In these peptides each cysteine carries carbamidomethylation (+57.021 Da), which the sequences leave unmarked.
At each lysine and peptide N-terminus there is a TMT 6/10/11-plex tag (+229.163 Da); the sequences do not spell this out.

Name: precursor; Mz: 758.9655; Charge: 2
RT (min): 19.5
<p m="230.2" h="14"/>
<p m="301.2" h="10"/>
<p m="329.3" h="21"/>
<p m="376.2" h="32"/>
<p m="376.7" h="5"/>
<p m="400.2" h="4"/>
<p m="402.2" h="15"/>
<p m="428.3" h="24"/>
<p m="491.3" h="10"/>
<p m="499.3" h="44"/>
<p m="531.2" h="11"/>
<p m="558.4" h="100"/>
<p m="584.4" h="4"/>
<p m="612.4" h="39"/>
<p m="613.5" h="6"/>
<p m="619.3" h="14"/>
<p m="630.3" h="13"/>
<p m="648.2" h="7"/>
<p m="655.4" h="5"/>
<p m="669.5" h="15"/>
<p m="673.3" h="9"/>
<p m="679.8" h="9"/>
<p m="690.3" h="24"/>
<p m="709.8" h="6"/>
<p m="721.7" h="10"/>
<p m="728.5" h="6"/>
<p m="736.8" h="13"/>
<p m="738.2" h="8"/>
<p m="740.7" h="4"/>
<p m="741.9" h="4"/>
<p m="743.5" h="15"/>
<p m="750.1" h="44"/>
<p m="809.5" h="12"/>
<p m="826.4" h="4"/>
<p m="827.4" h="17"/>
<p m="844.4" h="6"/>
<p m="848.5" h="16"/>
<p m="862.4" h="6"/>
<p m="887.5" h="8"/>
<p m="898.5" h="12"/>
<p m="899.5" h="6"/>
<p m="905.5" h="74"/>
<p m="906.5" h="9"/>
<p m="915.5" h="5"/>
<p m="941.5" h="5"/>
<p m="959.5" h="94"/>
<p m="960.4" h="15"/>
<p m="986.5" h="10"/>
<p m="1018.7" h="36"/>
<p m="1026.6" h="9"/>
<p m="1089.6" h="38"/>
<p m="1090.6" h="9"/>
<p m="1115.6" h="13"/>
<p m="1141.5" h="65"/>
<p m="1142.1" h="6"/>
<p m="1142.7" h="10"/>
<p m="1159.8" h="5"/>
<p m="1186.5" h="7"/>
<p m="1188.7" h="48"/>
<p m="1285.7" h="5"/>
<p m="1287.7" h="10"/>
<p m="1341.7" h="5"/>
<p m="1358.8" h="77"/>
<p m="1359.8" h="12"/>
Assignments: {"301.2": "a1", "329.3": "b1", "376.2": "y1", "400.2": "a2", "428.3": "b2", "491.3": "y2", "499.3": "b3", "584.4": "a4", "612.4": "b4", "613.5": "b4 isotope", "619.3": "y3", "669.5": "b5", "673.3": "y4-NH3", "690.3": "y4", "743.5": "y5-H2O", "750.1": "p-H2O^2", "809.5": "b7-H2O", "827.4": "b7", "848.5": "y6", "887.5": "y7-H2O", "898.5": "b8", "899.5": "b8 isotope", "905.5": "y7", "906.5": "y7 isotope", "1018.7": "y8", "1026.6": "b9", "1089.6": "y9", "1090.6": "y9 isotope", "1141.5": "b10", "1188.7": "y10"}
Shortlist:
1. VVALGSAAQDK - high, 99%
PTMs: only the fixed ones
Formula: C61[13C]8H119N15[15N]2O20
Theoretical neutral mass: 1515.9026 Da
Matched intensity: 56%
Bonds covered: 9 of 10
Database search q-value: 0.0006
Neutral mass: 1515.916 Da

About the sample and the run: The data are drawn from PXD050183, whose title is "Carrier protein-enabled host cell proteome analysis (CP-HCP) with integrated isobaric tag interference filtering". The sample originates from Escherichia coli. Sample details: strain: DH5-alpha; material: cell lysate digest; medium: LB broth. Protein cleavage by trypsin. Acquisition details: instrument Orbitrap Fusion, fragmentation CID. Expect fragment mass errors of up to 0.5 m/z.